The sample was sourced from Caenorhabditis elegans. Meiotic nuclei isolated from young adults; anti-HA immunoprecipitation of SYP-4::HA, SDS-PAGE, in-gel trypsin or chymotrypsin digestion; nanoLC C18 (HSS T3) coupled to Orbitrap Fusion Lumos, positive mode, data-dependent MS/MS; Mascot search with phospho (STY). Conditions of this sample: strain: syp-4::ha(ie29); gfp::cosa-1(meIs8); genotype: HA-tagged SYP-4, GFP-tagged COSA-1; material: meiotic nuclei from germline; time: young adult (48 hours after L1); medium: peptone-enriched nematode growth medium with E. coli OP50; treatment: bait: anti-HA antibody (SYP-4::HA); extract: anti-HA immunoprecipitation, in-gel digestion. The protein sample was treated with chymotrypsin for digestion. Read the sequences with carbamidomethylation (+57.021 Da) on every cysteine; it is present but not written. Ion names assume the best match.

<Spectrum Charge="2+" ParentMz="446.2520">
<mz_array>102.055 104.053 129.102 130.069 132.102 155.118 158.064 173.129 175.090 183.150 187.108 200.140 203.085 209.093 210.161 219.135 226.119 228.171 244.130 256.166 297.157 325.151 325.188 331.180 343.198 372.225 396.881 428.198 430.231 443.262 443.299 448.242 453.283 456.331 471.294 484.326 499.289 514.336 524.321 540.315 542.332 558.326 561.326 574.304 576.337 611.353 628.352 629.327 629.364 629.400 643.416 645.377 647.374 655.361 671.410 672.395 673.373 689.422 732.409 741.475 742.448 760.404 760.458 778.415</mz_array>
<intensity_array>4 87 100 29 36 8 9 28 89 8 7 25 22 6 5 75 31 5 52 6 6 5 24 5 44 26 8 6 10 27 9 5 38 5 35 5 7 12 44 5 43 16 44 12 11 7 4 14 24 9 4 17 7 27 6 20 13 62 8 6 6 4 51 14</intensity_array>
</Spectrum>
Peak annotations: 132.102 is y1 +L, 219.135 is y2 +S, 561.326 is y5 +DKV, 689.422 is y6 +K, 760.458 is y7 +A, 203.085 is b2 +MA, 331.180 is b3 +K, 574.304 is b5 +DK, 673.373 is b6 +V, 760.404 is b7 +S, 671.410 is y6-H2O, 672.395 is y6-NH3, 742.448 is y7-H2O, 428.198 is b4-H2O, 655.361 is b6-H2O, 175.090 is a2, 645.377 is a6, 732.409 is a7, 187.108 is internal VS, 200.140 is internal AK, 228.171 is internal KV, 244.130 is internal KD, 343.198 is internal DKV, 372.225 is internal KDK, 430.231 is internal DKVS, 443.262 is internal AKDK, 471.294 is internal KDKV, 104.053 is imm. M
Proposed sequence: MAKDKVSL (almost certain)
Modified residues: none
Precursor mass error: -0.1 ppm
Explained intensity: 59%
Backbone bonds with an ion: 6 of 7
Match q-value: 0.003
Neutral mass: 890.489 Da
Termini: one end was not made by the enzyme
Stretches of unproven order: D4-K5